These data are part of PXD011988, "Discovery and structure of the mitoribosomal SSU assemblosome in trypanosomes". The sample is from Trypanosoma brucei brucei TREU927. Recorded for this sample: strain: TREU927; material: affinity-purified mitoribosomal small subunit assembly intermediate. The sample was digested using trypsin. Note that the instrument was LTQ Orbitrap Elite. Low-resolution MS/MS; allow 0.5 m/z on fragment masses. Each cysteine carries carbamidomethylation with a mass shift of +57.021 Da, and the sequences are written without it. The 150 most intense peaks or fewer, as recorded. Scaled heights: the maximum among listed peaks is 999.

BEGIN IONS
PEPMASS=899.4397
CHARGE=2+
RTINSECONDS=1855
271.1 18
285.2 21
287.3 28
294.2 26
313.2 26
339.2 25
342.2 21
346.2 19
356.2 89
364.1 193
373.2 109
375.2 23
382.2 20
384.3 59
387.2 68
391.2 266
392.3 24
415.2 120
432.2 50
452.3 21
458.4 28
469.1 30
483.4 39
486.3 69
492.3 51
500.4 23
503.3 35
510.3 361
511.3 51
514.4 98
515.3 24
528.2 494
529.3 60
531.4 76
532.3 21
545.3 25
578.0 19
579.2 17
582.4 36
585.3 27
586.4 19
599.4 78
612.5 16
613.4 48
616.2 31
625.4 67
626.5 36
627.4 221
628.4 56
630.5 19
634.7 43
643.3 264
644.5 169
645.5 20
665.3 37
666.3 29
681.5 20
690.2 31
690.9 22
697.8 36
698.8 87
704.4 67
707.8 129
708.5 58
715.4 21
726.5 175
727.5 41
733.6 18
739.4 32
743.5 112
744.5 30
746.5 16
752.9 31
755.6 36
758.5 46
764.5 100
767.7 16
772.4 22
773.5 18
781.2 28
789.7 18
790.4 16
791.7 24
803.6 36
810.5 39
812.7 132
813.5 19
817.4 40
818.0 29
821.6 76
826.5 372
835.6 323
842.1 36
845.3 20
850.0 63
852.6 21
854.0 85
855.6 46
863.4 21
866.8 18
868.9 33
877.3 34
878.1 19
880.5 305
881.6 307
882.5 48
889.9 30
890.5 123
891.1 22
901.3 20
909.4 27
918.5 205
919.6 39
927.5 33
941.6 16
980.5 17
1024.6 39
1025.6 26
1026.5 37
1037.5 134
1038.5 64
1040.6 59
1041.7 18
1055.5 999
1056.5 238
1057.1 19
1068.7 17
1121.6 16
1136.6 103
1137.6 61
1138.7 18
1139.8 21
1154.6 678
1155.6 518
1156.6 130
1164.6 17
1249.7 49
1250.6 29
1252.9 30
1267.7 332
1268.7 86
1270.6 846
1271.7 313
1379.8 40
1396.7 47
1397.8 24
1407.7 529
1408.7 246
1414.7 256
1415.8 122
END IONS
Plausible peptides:
* VGNIFIVHCDDHPFK, probability 99%
Chemical formula: C82H120N22O22S | Calculated monoisotopic mass: 1796.8668 Da | Precursor mass error: -1.1 ppm | Bond coverage: 12 of 14 | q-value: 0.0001 | Measured neutral mass: 1796.865 Da
Annotation: y2 at 294.2, y3-H2O at 373.2, b4 at 384.3, y3 at 391.2, y3 M+1 at 392.3, a5 at 503.3, y4-H2O at 510.3, b5-NH3 at 514.4, b5-NH3 M+1 at 515.3, y4 or y8 2+ at 528.2, b5 at 531.4, b5 M+1 at 532.3, b6-NH3 at 627.4, b6-NH3 M+1 at 628.4, y5 at 643.3, b6 at 644.5, b6 M+1 at 645.5, y11 2+ at 707.8, b7-NH3 at 726.5, b7-NH3 M+1 at 727.5, b7 at 743.5, b7 M+1 at 744.5, y6 at 758.5, y12 2+ at 764.5, y13-H2O 2+ at 812.7, b14 2+ at 826.5, a8 at 852.6, b8 at 880.5, prec-H2O 2+ at 890.5, y7 at 918.5, y7 M+1 at 919.6, y8-H2O at 1037.5, b9 at 1040.6, b9 M+1 at 1041.7, y8 at 1055.5, y8 M+1 at 1056.5, y9-H2O at 1136.6, y9 at 1154.6, y10-H2O at 1249.7, y10 at 1267.7, y10 M+1 at 1268.7, b11 at 1270.6, b11 M+1 at 1271.7, y11-H2O at 1396.7, b12 at 1407.7, b12 M+1 at 1408.7, y11 at 1414.7, y11 M+1 at 1415.8